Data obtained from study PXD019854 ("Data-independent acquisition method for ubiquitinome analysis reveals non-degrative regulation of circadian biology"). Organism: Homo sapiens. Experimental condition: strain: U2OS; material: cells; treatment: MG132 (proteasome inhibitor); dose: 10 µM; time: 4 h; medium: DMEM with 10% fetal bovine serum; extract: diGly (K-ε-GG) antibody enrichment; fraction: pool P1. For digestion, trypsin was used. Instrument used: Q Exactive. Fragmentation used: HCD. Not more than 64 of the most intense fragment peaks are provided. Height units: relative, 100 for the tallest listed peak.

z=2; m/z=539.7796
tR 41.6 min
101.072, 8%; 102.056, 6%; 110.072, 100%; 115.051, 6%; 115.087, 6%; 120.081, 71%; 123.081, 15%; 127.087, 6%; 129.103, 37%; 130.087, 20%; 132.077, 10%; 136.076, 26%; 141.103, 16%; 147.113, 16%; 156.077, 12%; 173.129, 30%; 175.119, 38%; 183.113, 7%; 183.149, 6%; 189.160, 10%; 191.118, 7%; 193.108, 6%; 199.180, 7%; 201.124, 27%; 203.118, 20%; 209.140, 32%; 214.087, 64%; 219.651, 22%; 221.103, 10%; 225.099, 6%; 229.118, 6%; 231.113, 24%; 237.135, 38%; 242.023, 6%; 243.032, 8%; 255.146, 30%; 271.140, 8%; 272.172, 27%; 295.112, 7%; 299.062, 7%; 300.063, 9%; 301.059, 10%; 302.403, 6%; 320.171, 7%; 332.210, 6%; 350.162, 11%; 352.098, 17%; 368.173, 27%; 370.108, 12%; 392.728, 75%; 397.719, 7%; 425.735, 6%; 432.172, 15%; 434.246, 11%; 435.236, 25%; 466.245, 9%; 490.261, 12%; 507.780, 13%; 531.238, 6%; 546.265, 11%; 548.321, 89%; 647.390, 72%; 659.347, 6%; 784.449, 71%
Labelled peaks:
175.119 → y1
272.172 → y2
435.236 → y3
548.321 → y4
647.390 → y5
784.449 → y6
392.728 → y6²⁺
466.245 → y7²⁺
295.112 → b2
432.172 → b3
531.238 → b4
255.146 → y2-NH3
434.246 → y7-CH4SO²⁺
231.113 → b2-CH4SO
368.173 → b3-CH4SO
507.780 → parent-CH4SO²⁺
209.140 → internal HV-CO
237.135 → internal HV
110.072 → immonium H
120.081 → immonium F
136.076 → immonium Y
Best hit: FM[Oxidation]HVLYPR [0.99]
Modifications: oxidation on M2 | Elemental formula: C51H75N13O11S | Monoisotopic mass: 1077.5430 Da | Share of listed intensity explained: 60% | Cleavages seen: 7 of 7 | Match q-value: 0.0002 | Neutral mass: 1077.545 Da | Residues the ladder does not order: none